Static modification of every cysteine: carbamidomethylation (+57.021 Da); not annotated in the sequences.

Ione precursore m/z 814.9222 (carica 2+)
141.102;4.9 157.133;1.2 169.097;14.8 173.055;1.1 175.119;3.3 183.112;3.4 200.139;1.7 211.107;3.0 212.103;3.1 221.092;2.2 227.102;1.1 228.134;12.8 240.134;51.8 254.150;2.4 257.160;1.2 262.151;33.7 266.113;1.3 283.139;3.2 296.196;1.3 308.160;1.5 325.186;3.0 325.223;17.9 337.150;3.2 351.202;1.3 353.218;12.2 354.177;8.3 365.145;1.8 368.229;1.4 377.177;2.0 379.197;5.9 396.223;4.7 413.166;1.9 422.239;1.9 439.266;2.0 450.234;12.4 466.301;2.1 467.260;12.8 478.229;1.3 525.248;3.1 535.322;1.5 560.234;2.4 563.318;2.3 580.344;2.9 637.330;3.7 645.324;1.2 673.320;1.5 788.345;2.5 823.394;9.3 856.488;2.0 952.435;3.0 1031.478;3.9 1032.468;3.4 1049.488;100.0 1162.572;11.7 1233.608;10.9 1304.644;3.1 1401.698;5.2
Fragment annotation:
175.119 → y1
262.151 → y2
377.177 → y3
637.330 → y5
823.394 → y7
952.435 → y8
1049.488 → y9
525.248 → y9^2+
1162.572 → y10
1233.608 → y11
1304.644 → y12
1401.698 → y13
228.134 → b2
325.186 → b3
396.223 → b4
467.260 → b5
580.344 → b6
1031.478 → y9-18
1032.468 → y9-17
211.107 → b2-17
308.160 → b3-17
379.197 → b4-17
450.234 → b5-17
563.318 → b6-17
200.139 → a2
368.229 → a4
439.266 → a5
141.102 → internal PA-28
169.097 → internal PA
212.103 → internal NP
227.102 → internal PE
240.134 → internal PAA
283.139 → internal NPA
353.218 → internal PAAI
354.177 → internal NPAA
413.166 → internal PEGQ(deam)
560.234 → internal PEGQ(deam)F
673.320 → internal PEGQ(deam)FI
Match: LNPAAIPEGQ(deam)FIDSR, 98%
PTMs: deamidation on Q10
Elemental formula: C72H113N19O24
Theoretical neutral mass: 1627.8206 Da
Bonds covered: 11 of 14
From protein: Myosin-7 (MYH7, P12883)
Precursor neutral mass: 1627.830 Da
Order not fixed by the main ion series: L1-N2, G9-Q10, F11-I12

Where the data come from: Sample species: Homo sapiens. Conditions of this sample: clinical group: histologically normal; time: adult; material: heart; extract: basic reversed-phase peptide fractionation; method: basic reversed-phase fractionation, LTQ Orbitrap Velos; fraction: 02. Fragmentation: HCD.